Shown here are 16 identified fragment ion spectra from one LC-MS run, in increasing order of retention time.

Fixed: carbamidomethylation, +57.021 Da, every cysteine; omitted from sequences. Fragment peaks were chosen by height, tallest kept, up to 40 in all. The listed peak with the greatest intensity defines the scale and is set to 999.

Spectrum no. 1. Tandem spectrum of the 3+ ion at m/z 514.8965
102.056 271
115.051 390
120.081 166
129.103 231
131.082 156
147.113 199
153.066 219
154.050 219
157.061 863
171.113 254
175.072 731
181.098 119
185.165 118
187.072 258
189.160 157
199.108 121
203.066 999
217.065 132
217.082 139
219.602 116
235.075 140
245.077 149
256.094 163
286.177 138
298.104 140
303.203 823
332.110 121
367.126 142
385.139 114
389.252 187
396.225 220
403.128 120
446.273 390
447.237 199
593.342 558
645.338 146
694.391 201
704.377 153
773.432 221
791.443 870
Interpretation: SDEGESM[Oxidation]PTFGK[GG]K
Confidence: 99%
Fragment annotation: 203.066 [b2] | 791.443 [y6] | 175.072 [a2] | 593.342 [y4] | 446.273 [y3] | 102.056 [Imm-E] | 187.072 [EG internal] | 171.113 [PT-CO internal] | 129.103 [y1-H2O] | 773.432 [y6-H2O] | 396.225 [y6++] | 694.391 [y5] | 447.237 [FGK[GG] internal] | 147.113 [y1] | 389.252 [y2] | 120.081 [Imm-F] | 245.077 [DE internal] | 645.338 [PTFGK[GG] internal] | 235.075 [SM[Oxidation] internal] | 217.082 [ES internal] | 217.065 [SM[Oxidation]-H2O internal] | 199.108 [PT internal] | 332.110 [b3] | 181.098 [PT-H2O internal]

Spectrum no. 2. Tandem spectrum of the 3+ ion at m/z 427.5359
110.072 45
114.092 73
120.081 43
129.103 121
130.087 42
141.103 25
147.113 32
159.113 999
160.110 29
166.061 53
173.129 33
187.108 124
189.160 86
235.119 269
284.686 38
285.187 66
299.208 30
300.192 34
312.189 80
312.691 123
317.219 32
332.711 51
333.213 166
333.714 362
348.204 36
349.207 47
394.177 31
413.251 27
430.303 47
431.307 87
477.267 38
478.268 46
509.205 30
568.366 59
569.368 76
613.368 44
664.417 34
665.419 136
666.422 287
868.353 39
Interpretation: LGK[GG]PDFDCSK
Confidence: 90%
Fragment annotation: 129.103 [y1-H2O] | 120.081 [Imm-F] | 130.087 [y1-NH3] | 868.353 [y7] | 147.113 [y1] | 394.177 [y3] | 509.205 [y4] | 413.251 [b3]

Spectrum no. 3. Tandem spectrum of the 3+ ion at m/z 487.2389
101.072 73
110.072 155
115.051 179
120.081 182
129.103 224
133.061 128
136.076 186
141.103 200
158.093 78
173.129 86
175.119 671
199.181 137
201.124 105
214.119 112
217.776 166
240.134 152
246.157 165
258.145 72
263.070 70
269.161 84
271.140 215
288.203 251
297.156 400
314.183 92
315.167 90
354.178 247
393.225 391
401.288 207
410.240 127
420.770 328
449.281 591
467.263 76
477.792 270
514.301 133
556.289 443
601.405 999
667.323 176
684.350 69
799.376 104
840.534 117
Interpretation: AK[GG]SLM[Oxidation]DQYFAR
Confidence: 99%
Fragment annotation: 175.119 [y1] | 556.289 [y4] | 297.156 [b2-NH3] | 393.225 [y3] | 136.076 [Imm-Y] | 120.081 [Imm-F] | 667.323 [y5-NH3] | 246.157 [y2] | 514.301 [b4] | 799.376 [y6] | 314.183 [b2] | 158.093 [y1-NH3] | 101.072 [Imm-Q] | 684.350 [y5]

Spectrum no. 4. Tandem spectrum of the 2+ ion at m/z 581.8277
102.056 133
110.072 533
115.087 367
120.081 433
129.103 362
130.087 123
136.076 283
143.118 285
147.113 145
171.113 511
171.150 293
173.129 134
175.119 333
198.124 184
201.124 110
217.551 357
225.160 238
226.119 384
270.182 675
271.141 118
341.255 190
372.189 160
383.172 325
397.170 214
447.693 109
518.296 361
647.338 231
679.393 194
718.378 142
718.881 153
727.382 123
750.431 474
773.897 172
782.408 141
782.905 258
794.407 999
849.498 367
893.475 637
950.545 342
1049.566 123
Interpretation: LGVVFEK[GG]EK
Confidence: 99%
Fragment annotation: 794.407 [y5] | 270.182 [b3] | 893.475 [y6] | 171.113 [b2] | 120.081 [Imm-F] | 129.103 [y1-H2O] | 518.296 [y3] | 143.118 [a2] | 647.338 [y4] | 147.113 [y1] | 102.056 [Imm-E] | 130.087 [y1-NH3] | 1049.566 [y8]

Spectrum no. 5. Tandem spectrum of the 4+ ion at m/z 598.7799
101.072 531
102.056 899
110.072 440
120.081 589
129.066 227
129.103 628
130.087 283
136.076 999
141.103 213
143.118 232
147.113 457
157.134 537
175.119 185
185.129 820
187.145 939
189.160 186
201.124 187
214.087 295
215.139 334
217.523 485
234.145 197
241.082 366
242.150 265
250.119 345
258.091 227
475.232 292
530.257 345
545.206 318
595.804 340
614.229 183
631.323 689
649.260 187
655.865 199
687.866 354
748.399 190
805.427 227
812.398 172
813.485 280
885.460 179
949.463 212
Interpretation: APCSESQEELALQHFM[Oxidation]K[GG]EK
Confidence: 90%
Fragment annotation: 102.056 [Imm-E] | 631.323 [y9++] | 129.103 [y1-H2O] | 120.081 [Imm-F] | 101.072 [Imm-Q] | 147.113 [y1] | 110.072 [Imm-H] | 687.866 [y10++] | 530.257 [y7-H2O++] | 595.804 [y8++] | 545.206 [b5] | 475.232 [y6++] | 130.087 [y1-NH3] | 141.103 [a2] | 949.463 [y6] | 655.865 [y10-CH4SO++] | 748.399 [y5-CH4SO] | 614.229 [b6-H2O] | 885.460 [y6-CH4SO] | 812.398 [y5]

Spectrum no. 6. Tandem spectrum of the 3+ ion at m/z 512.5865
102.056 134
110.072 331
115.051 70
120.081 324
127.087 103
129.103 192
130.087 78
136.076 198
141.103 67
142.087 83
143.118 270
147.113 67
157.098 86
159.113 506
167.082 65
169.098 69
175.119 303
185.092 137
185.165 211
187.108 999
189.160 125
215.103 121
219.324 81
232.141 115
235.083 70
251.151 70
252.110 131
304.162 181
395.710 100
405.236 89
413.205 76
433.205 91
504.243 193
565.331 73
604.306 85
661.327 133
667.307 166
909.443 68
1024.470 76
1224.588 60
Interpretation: DVPSLDK[GG]YAEER
Confidence: 90%
Fragment annotation: 187.108 [a2] | 175.119 [y1] | 136.076 [Imm-Y] | 504.243 [y4] | 304.162 [y2] | 667.307 [y5] | 185.092 [PS internal] | 102.056 [Imm-E] | 661.327 [y10++] | 215.103 [b2] | 433.205 [y3] | 157.098 [PS-CO internal] | 413.205 [PSLD internal] | 1024.470 [y7] | 909.443 [y6] | 167.082 [PS-H2O internal] | 1224.588 [y9]

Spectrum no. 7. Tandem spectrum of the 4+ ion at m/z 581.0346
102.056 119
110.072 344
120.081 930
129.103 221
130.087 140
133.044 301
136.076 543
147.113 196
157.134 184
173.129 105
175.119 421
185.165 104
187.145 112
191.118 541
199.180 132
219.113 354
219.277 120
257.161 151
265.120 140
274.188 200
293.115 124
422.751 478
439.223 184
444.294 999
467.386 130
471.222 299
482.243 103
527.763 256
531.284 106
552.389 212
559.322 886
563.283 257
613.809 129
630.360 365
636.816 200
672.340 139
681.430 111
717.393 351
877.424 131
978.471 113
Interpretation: FAPK[GG]HM[Oxidation]GLM[Oxidation]LATCSADGIVR
Confidence: 99%
Fragment annotation: 444.294 [y4] | 120.081 [Imm-F] | 559.322 [y5] | 191.118 [a2] | 175.119 [y1] | 630.360 [y6] | 219.113 [b2] | 717.393 [y7] | 110.072 [Imm-H] | 133.044 [Imm-C(cam)] | 274.188 [y2] | 636.816 [b10++] | 257.161 [y2-NH3] | 672.340 [b11++] | 877.424 [y8] | 978.471 [y9] | 482.243 [b12+++]

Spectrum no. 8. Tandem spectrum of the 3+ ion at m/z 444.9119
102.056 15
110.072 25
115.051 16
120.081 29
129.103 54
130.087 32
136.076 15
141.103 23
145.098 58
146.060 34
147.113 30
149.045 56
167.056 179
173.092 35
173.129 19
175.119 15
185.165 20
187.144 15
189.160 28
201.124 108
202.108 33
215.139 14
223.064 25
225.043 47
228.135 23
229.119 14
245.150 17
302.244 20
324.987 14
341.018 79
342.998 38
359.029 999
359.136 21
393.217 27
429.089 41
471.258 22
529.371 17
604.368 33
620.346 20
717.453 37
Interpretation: DLK[GG]LENIM[Oxidation]VK
Confidence: 90%
Fragment annotation: 201.124 [a2] | 129.103 [y1-H2O] | 130.087 [y1-NH3] | 147.113 [y1] | 393.217 [y3] | 471.258 [b3] | 620.346 [y5] | 102.056 [Imm-E] | 229.119 [b2]

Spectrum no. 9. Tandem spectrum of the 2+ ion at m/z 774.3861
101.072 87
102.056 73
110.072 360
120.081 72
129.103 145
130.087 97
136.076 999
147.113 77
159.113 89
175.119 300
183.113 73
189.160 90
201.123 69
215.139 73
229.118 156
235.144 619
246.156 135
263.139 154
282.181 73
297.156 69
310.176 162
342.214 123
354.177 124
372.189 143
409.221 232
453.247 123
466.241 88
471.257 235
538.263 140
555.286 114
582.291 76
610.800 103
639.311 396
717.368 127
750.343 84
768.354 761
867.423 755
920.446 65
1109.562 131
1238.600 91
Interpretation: [Gln->pyro-Glu]-QVVEK[GG]VETEYAR
Confidence: 90%
Fragment annotation: 136.076 [Imm-Y] | 768.354 [y6] | 867.423 [y7] | 639.311 [y5] | 175.119 [y1] | 471.257 [VEK[GG] internal] | 409.221 [y3] | 310.176 [b3] | 229.118 [VE internal] | 372.189 [EK[GG] internal] | 538.263 [y4] | 246.156 [y2] | 1109.562 [y8] | 354.177 [EK[GG]-H2O internal] | 342.214 [K[GG]V internal] | 453.247 [VEK[GG]-H2O internal] | 555.286 [y8++] | 610.800 [y9-H2O++] | 1238.600 [y9] | 101.072 [Imm-Q] | 750.343 [y6-H2O] | 183.113 [a2] | 102.056 [Imm-E] | 282.181 [a3] | 201.123 [VE-CO internal]

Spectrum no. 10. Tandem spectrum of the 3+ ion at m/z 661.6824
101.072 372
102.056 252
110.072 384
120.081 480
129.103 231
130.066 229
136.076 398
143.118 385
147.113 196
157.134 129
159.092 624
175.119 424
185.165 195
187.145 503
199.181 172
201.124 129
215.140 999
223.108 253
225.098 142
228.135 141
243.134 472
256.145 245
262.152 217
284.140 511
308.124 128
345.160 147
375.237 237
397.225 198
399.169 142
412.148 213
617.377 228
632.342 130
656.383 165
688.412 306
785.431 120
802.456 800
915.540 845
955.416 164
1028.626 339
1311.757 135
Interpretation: LEQGEDPWIINAK[GG]ISR
Confidence: 99%
Fragment annotation: 215.140 [a2] | 915.540 [y7] | 802.456 [y6] | 159.092 [Imm-W] | 284.140 [PW internal] | 243.134 [b2] | 175.119 [y1] | 101.072 [Imm-Q] | 1028.626 [y8] | 688.412 [y5] | 102.056 [Imm-E] | 256.145 [PW-CO internal] | 375.237 [y3] | 617.377 [y4] | 262.152 [y2] | 397.225 [PWI internal] | 656.383 [y10++] | 955.416 [b8] | 399.169 [DPW internal] | 228.135 [IN internal] | 1311.757 [y10] | 201.124 [IS internal] | 785.431 [y6-NH3]

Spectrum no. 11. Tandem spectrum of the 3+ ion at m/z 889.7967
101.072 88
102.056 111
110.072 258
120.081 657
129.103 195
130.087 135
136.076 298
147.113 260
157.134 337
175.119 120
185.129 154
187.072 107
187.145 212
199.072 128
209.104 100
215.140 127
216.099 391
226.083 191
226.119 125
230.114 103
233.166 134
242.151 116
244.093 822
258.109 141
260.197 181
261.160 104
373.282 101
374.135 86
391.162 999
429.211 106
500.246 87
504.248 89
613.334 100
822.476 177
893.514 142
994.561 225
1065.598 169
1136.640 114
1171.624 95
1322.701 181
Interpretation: NEFLTQGEALK[GG]GEAATATNSFIIK
Confidence: 99%
Fragment annotation: 391.162 [b3] | 244.093 [b2] | 120.081 [Imm-F] | 216.099 [a2] | 157.134 [AL-CO internal] | 147.113 [y1] | 994.561 [y9] | 187.145 [y3++] | 129.103 [y1-H2O] | 226.083 [b2-H2O] | 260.197 [y2] | 1322.701 [y13] | 822.476 [y7] | 1065.598 [y10] | 185.129 [AL internal] | 893.514 [y8] | 258.109 [GEA internal] | 130.087 [y1-NH3] | 233.166 [FL-CO internal] | 215.140 [LT internal] | 1136.640 [y11] | 102.056 [Imm-E] | 187.072 [GE internal] | 429.211 [K[GG]GE internal] | 261.160 [FL internal] | 230.114 [TQ internal] | 373.282 [y3] | 504.248 [b4] | 101.072 [Imm-Q] | 500.246 [K[GG]GEA internal] | 374.135 [b3-NH3]

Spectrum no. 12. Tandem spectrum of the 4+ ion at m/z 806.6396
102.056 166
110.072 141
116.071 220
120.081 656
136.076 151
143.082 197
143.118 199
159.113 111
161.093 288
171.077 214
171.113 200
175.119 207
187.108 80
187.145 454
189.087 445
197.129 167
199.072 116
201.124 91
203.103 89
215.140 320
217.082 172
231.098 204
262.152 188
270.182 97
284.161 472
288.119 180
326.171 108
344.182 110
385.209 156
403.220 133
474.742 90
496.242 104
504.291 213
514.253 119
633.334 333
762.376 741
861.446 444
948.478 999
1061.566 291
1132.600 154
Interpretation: STLTELGDSVVHSDADTFSEALSVEEK[GG]SR
Confidence: 90%
Fragment annotation: 948.478 [y7] | 762.376 [y5] | 120.081 [Imm-F] | 284.161 [b3-H2O] | 187.145 [TL-CO internal] | 189.087 [b2] | 861.446 [y6] | 633.334 [y4] | 215.140 [TL internal] | 1061.566 [y8] | 161.093 [a2] | 171.077 [b2-H2O] | 504.291 [y3] | 175.119 [y1] | 231.098 [TE internal] | 171.113 [LG internal] | 143.118 [LG-CO internal] | 262.152 [y2] | 288.119 [ADT internal] | 217.082 [DT internal] | 197.129 [TL-H2O internal] | 102.056 [Imm-E] | 385.209 [b4-H2O] | 1132.600 [y9] | 110.072 [Imm-H] | 403.220 [b4] | 514.253 [b5-H2O] | 199.072 [DT-H2O internal] | 159.113 [SV-CO internal] | 344.182 [LTE internal] | 326.171 [LTE-H2O internal] | 201.124 [LS internal] | 474.742 [y7++] | 203.103 [TE-CO internal] | 187.108 [SV internal]

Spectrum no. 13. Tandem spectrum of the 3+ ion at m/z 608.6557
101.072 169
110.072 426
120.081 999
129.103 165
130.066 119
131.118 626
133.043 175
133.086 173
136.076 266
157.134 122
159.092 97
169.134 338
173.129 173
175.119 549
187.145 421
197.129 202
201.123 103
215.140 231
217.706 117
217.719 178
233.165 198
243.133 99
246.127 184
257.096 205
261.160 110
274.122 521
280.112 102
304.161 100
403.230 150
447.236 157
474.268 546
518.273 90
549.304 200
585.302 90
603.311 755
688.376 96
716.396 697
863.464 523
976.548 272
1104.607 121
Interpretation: LCFGK[GG]QLFLEAVER
Confidence: 99%
Fragment annotation: 120.081 [Imm-F] | 603.311 [y5] | 716.396 [y6] | 175.119 [y1] | 474.268 [y4] | 863.464 [y7] | 274.122 [b2] | 976.548 [y8] | 215.140 [LE-CO internal] | 233.165 [LF-CO internal] | 246.127 [a2] | 133.043 [Imm-C(cam)] | 101.072 [Imm-Q] | 447.236 [FGK[GG] internal] | 403.230 [y3] | 1104.607 [y9] | 261.160 [LF internal] | 304.161 [y2] | 243.133 [LE internal] | 585.302 [y5-H2O]

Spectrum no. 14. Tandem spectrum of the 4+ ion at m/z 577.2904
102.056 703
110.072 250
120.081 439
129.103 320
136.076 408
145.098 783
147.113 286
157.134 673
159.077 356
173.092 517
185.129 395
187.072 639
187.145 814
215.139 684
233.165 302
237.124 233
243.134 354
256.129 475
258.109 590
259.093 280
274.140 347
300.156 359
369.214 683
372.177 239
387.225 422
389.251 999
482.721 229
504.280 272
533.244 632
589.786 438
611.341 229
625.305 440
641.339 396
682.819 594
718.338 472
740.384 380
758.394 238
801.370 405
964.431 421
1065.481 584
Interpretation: TATIIEELADALTYCHDK[GG]K
Confidence: 99%
Fragment annotation: 389.251 [y2] | 187.145 [TI-CO internal] | 145.098 [a2] | 102.056 [Imm-E] | 215.139 [TI internal] | 369.214 [b4-H2O] | 157.134 [LA-CO internal] | 187.072 [AD internal] | 533.244 [y7++] | 682.819 [y10++] | 258.109 [ADA internal] | 1065.481 [y7] | 173.092 [b2] | 256.129 [b3-H2O] | 718.338 [y11++] | 625.305 [y9++] | 589.786 [y8++] | 387.225 [b4] | 964.431 [y6] | 136.076 [Imm-Y] | 801.370 [y5] | 641.339 [y4] | 185.129 [LA internal] | 740.384 [b7-H2O] | 300.156 [LAD internal] | 159.077 [AD-CO internal] | 243.134 [IE internal] | 274.140 [b3] | 129.103 [y1-H2O] | 147.113 [y1] | 259.093 [EE internal] | 504.280 [y3] | 110.072 [Imm-H] | 372.177 [IEE internal] | 758.394 [b7] | 482.721 [y6++] | 611.341 [b6-H2O]

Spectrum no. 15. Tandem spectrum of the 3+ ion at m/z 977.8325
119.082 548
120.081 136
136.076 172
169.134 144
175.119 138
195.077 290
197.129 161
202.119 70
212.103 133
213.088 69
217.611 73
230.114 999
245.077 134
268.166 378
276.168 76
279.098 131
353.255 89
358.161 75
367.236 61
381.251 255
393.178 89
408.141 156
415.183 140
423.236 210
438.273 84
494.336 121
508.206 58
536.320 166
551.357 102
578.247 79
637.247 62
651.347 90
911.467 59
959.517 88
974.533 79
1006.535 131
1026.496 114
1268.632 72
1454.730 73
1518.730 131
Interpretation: TQYDEIGIPVALLSYK[GG]DM[Oxidation]LDIFTR
Confidence: 99%
Fragment annotation: 230.114 [b2] | 268.166 [GIP internal] | 381.251 [IGIP internal] | 423.236 [y3] | 136.076 [Imm-Y] | 536.320 [y4] | 197.129 [PV internal] | 408.141 [YDE internal] | 169.134 [PV-CO internal] | 415.183 [DEIG internal] | 175.119 [y1] | 120.081 [Imm-F] | 245.077 [DE internal] | 212.103 [b2-H2O] | 1518.730 [y11] | 1006.535 [y16++] | 279.098 [YD internal] | 494.336 [PVALL internal] | 1026.496 [y8] | 651.347 [y5] | 393.178 [b3] | 974.533 [y16-CH4SO++] | 276.168 [y2] | 358.161 [DEI internal] | 1454.730 [y11-CH4SO] | 1268.632 [y9] | 202.119 [a2] | 213.088 [b2-NH3] | 637.247 [b5] | 367.236 [GIPV internal] | 911.467 [y7] | 508.206 [b4]

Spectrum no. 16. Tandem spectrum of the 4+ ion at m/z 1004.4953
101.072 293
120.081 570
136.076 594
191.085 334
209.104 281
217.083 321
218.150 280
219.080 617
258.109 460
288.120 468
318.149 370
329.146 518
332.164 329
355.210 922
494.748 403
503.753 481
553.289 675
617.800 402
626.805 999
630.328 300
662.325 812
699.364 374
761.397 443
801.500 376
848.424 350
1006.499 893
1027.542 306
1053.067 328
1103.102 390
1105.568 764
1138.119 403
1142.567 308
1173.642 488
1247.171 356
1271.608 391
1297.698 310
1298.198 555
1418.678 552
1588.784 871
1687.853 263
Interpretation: TDLRFQSSAVM[Oxidation]ALQEASEAYLVGLFEDTNLCAIHAK
Confidence: 90%
Fragment annotation: 626.805 [b11++] | 355.210 [y3] | 1006.499 [b9] | 1588.784 [y14] | 662.325 [b12++] | 1105.568 [b10] | 553.289 [b10++] | 219.080 [M[Oxidation]A internal] | 136.076 [Imm-Y] | 120.081 [Imm-F] | 1418.678 [y12] | 329.146 [QEA internal] | 503.753 [b9++] | 288.120 [EAS internal] | 258.109 [QE internal] | 761.397 [b6] | 494.748 [b9-H2O++] | 617.800 [b11-H2O++] | 1271.608 [y11] | 699.364 [y6] | 318.149 [AVM[Oxidation] internal] | 848.424 [b7] | 191.085 [M[Oxidation]A-CO internal] | 332.164 [M[Oxidation]AL internal] | 217.083 [b2] | 1142.567 [y10] | 1027.542 [y9] | 101.072 [Imm-Q] | 209.104 [HA internal] | 218.150 [y2] | 1687.853 [y15]

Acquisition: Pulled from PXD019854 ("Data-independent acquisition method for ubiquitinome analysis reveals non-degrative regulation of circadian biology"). In terms of species, the sample is from Homo sapiens. Conditions of this sample: strain: U2OS; material: cells; treatment: MG132 (proteasome inhibitor); dose: 10 µM; time: 4 h; medium: DMEM with 10% fetal bovine serum; extract: diGly (K-ε-GG) antibody enrichment; fraction: pool P2. enzyme=trypsin. MS instrument: Q Exactive | fragmentation: HCD.